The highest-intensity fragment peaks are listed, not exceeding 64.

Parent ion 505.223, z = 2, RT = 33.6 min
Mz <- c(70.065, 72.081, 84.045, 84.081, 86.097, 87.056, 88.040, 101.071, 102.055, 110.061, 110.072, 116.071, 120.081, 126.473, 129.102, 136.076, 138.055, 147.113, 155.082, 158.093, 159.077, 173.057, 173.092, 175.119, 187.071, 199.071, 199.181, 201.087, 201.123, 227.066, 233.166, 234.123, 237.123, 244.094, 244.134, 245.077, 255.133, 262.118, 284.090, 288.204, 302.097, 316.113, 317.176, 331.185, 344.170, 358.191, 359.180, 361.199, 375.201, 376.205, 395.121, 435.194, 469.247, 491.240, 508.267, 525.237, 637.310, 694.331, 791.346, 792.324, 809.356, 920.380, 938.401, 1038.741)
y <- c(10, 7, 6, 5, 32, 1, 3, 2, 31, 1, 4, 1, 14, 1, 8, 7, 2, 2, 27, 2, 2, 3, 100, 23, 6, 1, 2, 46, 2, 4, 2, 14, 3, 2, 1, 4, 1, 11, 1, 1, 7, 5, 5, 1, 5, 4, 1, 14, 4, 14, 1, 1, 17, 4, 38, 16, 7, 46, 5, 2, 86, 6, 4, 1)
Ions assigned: 175.119 y1+, 361.199 y2+, 508.267 y3+, 637.310 y4+, 694.331 y5+, 809.356 y6+, 938.401 y7+, 201.087 b2+, 316.113 b3+, 158.093 y1-NH3+, 344.170 y2-NH3+, 491.240 y3-NH3+, 791.346 y6-H2O+, 792.324 y6-NH3+, 173.092 a2+, 159.077 internal GE-CO, 173.057 internal DG, 187.071 internal GE, 227.066 internal ED-H2O, 245.077 internal ED, 284.090 internal EDG-H2O, 302.097 internal EDG, 84.045 imm E-H2O, 88.040 imm D, 102.055 imm E, 120.081 imm F
Assignment: AEDGEFWR
Match probability: 99%
Matched intensity: 68%
From protein: Probable acetate kinase (SMACR_04303, A0A8S8ZY34)
Protein's organism: Sordaria macrospora
Termini: one end was not made by the enzyme

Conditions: Taxonomy: Sordaria macrospora. Conditions of this sample: strain: R19027 (wild type); genotype: wild type; genome: PRJNA391581; material: mycelium; time: 7 days; medium: BMM liquid medium; method: trypsin digestion, pH 8. Protein digestion was performed with trypsin.